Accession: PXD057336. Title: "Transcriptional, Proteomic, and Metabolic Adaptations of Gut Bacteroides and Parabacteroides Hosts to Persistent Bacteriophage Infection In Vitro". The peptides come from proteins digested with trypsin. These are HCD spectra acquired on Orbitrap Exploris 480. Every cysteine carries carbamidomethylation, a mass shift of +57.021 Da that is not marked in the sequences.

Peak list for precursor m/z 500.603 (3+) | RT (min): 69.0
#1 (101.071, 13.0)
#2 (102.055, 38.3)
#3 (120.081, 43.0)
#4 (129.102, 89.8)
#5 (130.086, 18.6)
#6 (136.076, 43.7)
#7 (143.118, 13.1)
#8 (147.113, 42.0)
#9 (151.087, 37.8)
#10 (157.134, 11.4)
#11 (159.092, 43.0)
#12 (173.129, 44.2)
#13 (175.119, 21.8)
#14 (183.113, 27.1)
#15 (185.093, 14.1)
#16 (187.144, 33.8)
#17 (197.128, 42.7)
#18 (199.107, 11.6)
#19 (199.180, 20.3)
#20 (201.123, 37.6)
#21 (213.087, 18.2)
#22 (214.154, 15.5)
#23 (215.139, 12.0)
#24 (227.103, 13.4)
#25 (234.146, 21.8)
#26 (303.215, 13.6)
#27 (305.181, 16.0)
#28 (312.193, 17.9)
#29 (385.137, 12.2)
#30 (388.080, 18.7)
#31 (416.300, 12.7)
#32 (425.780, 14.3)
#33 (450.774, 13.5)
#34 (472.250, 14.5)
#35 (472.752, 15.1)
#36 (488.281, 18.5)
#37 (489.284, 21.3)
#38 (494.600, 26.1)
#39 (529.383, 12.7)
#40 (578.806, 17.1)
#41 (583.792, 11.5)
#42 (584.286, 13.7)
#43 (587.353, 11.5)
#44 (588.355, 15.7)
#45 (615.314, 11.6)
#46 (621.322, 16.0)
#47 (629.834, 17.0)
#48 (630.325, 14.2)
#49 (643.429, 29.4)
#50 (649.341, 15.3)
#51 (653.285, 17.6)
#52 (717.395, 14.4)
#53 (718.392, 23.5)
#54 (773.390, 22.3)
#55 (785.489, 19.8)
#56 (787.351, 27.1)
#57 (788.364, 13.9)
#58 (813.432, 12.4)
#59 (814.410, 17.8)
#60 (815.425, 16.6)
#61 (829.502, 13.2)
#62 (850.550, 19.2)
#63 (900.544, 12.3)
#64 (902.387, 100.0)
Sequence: QLNDEAWNLLRK
Probability correct: 99%
Modifications: none
Formula: C66H106N20O20
Calculated monoisotopic mass: 1498.7892 Da
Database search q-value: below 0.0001
Fragment annotation: 101.071 = a1, 102.055 = immonium E, 129.102 = y1-H2O, 130.086 = y1-NH3, 147.113 = y1, 159.092 = immonium W, 214.154 = a2, 303.215 = y2, 416.300 = y3, 450.774 = y7++, 494.600 = p-H2O+++, 529.383 = y4, 621.322 = y10-NH3++, 629.834 = y10++, 643.429 = y5, 653.285 = b6-H2O, 829.502 = y6, 900.544 = y7